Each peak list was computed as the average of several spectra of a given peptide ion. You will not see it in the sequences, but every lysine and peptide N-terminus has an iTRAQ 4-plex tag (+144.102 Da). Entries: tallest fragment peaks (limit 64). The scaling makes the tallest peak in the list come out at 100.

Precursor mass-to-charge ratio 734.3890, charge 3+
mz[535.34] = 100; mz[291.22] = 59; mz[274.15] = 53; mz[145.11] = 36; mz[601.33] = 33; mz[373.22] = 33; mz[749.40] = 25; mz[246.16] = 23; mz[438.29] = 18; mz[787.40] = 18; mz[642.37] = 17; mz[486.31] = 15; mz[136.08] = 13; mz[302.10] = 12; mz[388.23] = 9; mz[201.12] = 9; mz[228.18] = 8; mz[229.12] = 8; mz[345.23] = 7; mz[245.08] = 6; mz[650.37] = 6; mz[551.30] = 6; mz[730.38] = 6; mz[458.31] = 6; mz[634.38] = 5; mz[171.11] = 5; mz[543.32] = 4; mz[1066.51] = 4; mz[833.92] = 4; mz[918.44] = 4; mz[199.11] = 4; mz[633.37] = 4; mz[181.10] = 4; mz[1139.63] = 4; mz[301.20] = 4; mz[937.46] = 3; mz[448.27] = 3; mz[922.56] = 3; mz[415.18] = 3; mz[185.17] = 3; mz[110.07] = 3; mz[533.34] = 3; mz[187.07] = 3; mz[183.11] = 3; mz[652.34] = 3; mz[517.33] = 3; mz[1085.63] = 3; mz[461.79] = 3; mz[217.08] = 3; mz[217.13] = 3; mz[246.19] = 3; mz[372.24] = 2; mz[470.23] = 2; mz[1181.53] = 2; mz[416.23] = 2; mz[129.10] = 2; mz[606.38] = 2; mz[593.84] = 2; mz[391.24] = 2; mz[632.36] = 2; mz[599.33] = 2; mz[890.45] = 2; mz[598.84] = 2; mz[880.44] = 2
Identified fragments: 291.22 = y1 +K, 438.29 = y2 +F, 535.34 = y3 +P, 650.37 = y4 +D, 922.56 = y5 +K, 461.79 = y5++, 1085.63 = y6 +Y, 543.32 = y6++, 593.84 = y7++ +T, 642.37 = y8++ +P, 274.15 = b1 +E, 373.22 = b2 +V, 486.31 = b3 +L, 601.33 = b4 +D, 730.38 = b5 +E, 787.40 = b6 +G, 918.44 = b7 +M, 833.92 = b12++, 517.33 = y3-H2O, 632.36 = y4-H2O, 633.37 = y8-H2O++, 246.16 = a1, 345.23 = a2, 458.31 = a3, 890.45 = a7, 171.11 = int PT-CO, 181.10 = int PT-H2O, 187.07 = int EG, 199.11 = int PT, 201.12 = int LD-CO, 217.08 = int DE-CO, 229.12 = int LD, 245.08 = int DE, 302.10 = int DEG, 388.23 = int KD, 415.18 = int LDEG, 551.30 = int YKD, 634.38 = int PTYK, 652.34 = int TYKD, 749.40 = int PTYKD, 136.08 = Imm-Y, 145.11 = tag ion
Candidate sequences:
* EVLDEGMPTYKDPFK (0.99)
Modifications: only the fixed ones
Order not fixed by the main ion series: none

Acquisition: The sample was obtained from Plasmodium falciparum. For these spectra the fragmentation method was HCD.